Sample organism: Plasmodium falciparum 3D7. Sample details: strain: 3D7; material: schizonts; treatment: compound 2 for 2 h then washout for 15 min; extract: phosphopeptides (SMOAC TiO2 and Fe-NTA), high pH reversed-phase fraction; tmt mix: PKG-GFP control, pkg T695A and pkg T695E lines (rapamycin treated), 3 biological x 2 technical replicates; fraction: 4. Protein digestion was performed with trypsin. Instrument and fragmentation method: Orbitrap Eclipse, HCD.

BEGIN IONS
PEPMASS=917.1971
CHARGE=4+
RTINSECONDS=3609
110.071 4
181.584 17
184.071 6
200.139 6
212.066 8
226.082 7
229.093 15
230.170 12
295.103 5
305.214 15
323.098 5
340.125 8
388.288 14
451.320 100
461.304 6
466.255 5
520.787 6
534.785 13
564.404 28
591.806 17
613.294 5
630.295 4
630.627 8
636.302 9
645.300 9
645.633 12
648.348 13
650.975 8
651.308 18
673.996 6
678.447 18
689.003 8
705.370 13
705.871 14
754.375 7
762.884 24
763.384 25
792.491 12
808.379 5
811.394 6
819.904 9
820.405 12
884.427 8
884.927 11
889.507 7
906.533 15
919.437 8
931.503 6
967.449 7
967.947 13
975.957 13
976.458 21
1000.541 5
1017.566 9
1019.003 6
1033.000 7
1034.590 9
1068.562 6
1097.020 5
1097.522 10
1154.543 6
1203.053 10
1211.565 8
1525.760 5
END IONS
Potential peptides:
1) (tmtpro)-NRNNQHNLNDNES(ph)NLENNIQNNNIK(tmtpro)	99%
Modified residues: a TMTpro tag on the N-terminus, phosphorylation on S13 and a TMTpro tag on K25; Formula: C133[13C]14H240N47[15N]4O56P; Calculated mass: 3664.7589 Da; Explained intensity: 64%; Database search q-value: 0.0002; Protein match: SCD domain-containing protein (PF3D7_1456500, Q8IKR4); Position in protein: 1614-1638; Taxon: Plasmodium falciparum; Neutral mass: 3664.759 Da; Residues whose order the peaks leave open: N1-Q5, S13-I19
Peak identities: 110.07 (immonium H), 229.09 (internal NN), 305.21 (whole tag), 451.32 (y1), 466.26 (b5++), 534.79 (b6++), 564.40 (y2), 591.81 (b7++), 648.35 (b8++), 678.45 (y3), 705.37 (b9++), 705.87 (b9++ 13C), 754.38 (b10-NH3++), 762.88 (b10++), 763.38 (b10++ 13C), 792.49 (y4), 811.39 (b11-NH3++), 819.90 (b11++), 820.41 (b11++ 13C), 884.43 (b12++), 884.93 (b12++ 13C), 889.51 (y5-NH3), 906.53 (y5), 931.50 (b5), 975.96 (b14-H3PO4++), 976.46 (b14-H3PO4++ 13C), 1017.57 (y6-NH3), 1034.59 (y6), 1068.56 (b6), 1097.02 (b16-H3PO4++), 1097.52 (b16-H3PO4++ 13C)